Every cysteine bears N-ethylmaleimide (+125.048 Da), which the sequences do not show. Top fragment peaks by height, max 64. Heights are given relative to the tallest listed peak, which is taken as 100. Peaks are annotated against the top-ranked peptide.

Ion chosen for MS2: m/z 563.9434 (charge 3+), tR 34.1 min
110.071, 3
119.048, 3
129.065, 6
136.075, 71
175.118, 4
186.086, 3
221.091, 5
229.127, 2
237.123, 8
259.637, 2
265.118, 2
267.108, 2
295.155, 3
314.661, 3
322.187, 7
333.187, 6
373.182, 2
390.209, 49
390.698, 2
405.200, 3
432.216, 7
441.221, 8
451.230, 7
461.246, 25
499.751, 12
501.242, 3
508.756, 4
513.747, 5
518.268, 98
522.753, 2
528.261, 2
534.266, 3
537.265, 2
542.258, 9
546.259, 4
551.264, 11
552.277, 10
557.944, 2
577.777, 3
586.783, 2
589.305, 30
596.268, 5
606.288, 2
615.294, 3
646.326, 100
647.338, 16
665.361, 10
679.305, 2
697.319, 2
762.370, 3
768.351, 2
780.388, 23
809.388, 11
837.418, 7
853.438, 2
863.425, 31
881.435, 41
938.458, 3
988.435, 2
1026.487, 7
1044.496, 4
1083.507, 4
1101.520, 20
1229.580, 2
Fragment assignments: y1 +R 175.118; y3 +GT 333.187; y4 +G 390.209; y5 +A 461.246; y6 +G 518.268; y6²⁺ 259.637; y7 +A 589.305; y7²⁺ 295.155; y8 +G 646.326; y9 +Y 809.388; y9²⁺ 405.200; b3 +AIH 322.187; b4 +E 451.230; b5 +T 552.277; b6 +L 665.361; b7 +D 780.388; b7²⁺ 390.698; b8 +T 881.435; b8²⁺ 441.221; b9 +Y 1044.496; b9²⁺ 522.753; b10 +G 1101.520; b10²⁺ 551.264; b11²⁺ +A 586.783; b12 +G 1229.580; b12²⁺ 615.294; y4-NH3 373.182; y6-NH3 501.242; y8-H2O²⁺ 314.661; b5-H2O 534.266; b7-H2O 762.370; b8-H2O 863.425; b8-H2O²⁺ 432.216; b9-H2O 1026.487; b9-H2O²⁺ 513.747; b10-H2O 1083.507; b10-H2O²⁺ 542.258; b11-H2O²⁺ 577.777; b12-H2O²⁺ 606.288; a8 853.438; parent-H2O³⁺ 557.944; internal GA 129.065; internal GAG 186.086; internal YG 221.091; internal TY-CO 237.123; internal TY 265.118; internal HE 267.108; imm H 110.071; imm Y 136.075
Proposed sequence: AIHETLDTYGAGAGGTR [almost certain, 99%]
PTMs: none | Elemental formula: C71H112N22O26 | Monoisotopic mass: 1688.8118 Da | Bond coverage: 13 of 16 | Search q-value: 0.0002

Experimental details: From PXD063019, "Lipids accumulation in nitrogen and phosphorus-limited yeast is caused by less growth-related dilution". The study's record names Yarrowia lipolytica and Rhodotorula toruloides. Recorded for this sample: strain: IFO0880; material: cells; method: label-free data-dependent acquisition, Orbitrap Fusion Lumos. The protease here was trypsin. The spectra were recorded with HCD fragmentation.